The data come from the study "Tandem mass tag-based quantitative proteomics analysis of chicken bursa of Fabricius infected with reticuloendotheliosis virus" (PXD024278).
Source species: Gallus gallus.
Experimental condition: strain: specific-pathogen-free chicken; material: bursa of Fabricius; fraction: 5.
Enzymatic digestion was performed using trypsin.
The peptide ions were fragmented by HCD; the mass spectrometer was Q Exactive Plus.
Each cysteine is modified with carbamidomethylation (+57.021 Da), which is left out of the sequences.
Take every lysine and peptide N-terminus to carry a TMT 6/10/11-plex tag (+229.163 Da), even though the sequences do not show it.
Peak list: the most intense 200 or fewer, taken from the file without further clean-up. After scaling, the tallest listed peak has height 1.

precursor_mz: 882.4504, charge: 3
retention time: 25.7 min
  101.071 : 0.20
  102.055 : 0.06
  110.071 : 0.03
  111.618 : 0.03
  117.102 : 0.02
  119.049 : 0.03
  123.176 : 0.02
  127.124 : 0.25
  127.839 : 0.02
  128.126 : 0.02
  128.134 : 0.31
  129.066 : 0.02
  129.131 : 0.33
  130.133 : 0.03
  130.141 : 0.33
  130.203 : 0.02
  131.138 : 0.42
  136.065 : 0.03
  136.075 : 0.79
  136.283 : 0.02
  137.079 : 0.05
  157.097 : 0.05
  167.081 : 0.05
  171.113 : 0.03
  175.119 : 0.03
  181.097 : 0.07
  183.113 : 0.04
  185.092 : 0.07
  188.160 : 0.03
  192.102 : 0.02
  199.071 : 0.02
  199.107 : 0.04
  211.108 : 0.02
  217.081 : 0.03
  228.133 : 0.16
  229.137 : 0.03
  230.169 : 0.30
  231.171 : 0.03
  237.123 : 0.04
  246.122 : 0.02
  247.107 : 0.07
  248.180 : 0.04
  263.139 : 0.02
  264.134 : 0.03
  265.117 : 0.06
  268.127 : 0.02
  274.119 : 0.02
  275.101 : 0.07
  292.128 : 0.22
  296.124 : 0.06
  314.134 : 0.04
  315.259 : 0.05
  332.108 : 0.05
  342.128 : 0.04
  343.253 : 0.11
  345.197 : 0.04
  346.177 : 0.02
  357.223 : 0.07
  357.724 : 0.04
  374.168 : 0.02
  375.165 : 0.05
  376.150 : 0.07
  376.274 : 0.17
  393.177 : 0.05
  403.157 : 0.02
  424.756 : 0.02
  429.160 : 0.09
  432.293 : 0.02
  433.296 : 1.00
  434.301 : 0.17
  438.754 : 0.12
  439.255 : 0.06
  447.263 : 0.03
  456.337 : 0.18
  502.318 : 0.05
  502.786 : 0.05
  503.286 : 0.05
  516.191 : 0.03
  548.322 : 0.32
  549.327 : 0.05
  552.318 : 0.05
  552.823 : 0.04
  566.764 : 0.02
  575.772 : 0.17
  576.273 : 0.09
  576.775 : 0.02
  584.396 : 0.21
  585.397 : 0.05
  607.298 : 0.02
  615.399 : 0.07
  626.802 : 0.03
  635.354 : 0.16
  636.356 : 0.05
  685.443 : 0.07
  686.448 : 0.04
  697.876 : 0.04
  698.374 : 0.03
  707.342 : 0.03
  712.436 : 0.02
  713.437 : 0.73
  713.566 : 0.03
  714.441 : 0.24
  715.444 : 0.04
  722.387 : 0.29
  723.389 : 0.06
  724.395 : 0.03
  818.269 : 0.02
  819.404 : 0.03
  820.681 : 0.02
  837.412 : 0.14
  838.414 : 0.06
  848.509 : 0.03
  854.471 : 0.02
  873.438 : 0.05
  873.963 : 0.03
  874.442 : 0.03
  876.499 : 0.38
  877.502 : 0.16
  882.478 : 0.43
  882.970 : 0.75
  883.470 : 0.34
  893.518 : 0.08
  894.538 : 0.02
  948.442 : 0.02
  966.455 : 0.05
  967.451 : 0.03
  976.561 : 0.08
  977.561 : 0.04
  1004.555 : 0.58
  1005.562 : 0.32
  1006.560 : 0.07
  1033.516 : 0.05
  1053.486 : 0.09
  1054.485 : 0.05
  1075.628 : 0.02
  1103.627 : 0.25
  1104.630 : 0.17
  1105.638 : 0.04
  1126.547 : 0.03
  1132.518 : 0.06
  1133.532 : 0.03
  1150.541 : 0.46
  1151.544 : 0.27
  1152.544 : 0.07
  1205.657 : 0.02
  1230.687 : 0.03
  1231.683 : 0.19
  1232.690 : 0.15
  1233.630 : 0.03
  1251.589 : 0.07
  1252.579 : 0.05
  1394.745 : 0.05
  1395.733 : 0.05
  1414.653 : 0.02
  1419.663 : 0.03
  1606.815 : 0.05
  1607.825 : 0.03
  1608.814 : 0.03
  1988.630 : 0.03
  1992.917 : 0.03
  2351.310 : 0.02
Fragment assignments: 376.274 y1; 433.296 y2; 548.322 y3; 635.354 y4; 722.387 y5; 837.412 y6; 966.455 y7; 1053.486 y8; 1150.541 y9; 575.772 y9²⁺; 1251.589 y10; 1414.653 y11; 343.253 b1; 456.337 b2; 584.396 b3; 713.437 b4; 876.499 b5; 1004.555 b6; 1103.627 b7; 1231.683 b8; 1394.745 b9; 819.404 y6-H2O; 948.442 y7-H2O; 1132.518 y9-H2O; 566.764 y9-H2O²⁺; 315.259 a1; 685.443 a4; 848.509 a5; 976.561 a6; 1075.628 a7; 157.097 internal-PS-CO; 167.081 internal-PS-H2O; 171.113 internal-TP-CO; 181.097 internal-TP-H2O; 185.092 internal-PS; 199.071 internal-SE-H2O; 199.107 internal-TP; 217.081 internal-SE; 228.133 internal-QV; 237.123 internal-YT-CO; 247.107 internal-YT-H2O; 264.134 internal-YQ-CO; 265.117 internal-YT; 292.128 internal-YQ; 296.124 internal-PSE-H2O; 314.134 internal-PSE; 332.108 internal-SED; 375.165 internal-QYT-H2O; 393.177 internal-QYT; 429.160 internal-PSED; 516.191 internal-PSEDS; 101.071 imm(Q); 102.055 imm(E); 136.075 imm(Y); 230.169 tag ion; 127.124 reporter ion; 128.126 reporter ion; 128.134 reporter ion; 129.131 reporter ion; 130.133 reporter ion; 130.141 reporter ion; 131.138 reporter ion; 137.079 imm(Y) 13C; 229.137 internal-QV 13C; 231.171 tag ion 13C; 434.301 y2 13C; 549.327 y3 13C; 576.273 y9²⁺ 13C; 576.775 y9²⁺ 13C2; 585.397 b3 13C; 636.356 y4 13C; 686.448 a4 13C; 714.441 b4 13C; 715.444 b4 13C2; 723.389 y5 13C; 724.395 y5 13C2; 838.414 y6 13C; 877.502 b5 13C; 967.451 y7 13C; 977.561 a6 13C; 1005.562 b6 13C; 1006.560 b6 13C2; 1054.485 y8 13C; 1104.630 b7 13C; 1105.638 b7 13C2; 1151.544 y9 13C; 1152.544 y9 13C2; 1232.690 b8 13C
Potential peptides:
#1 ILQEYQVQYTPSEDSSN[+0.9840]GK | very high, 99%
Modifications: deamidation on N17
Molecular formula: C110[13C]8H183N25[15N]2O41
Mass error: +0.7 ppm
Explained intensity: 76%
Backbone bonds with an ion: 18 of 18
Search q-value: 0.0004
Protein: glutaminase (GLS2, A0A8V0YM08)
Order taken from the database: none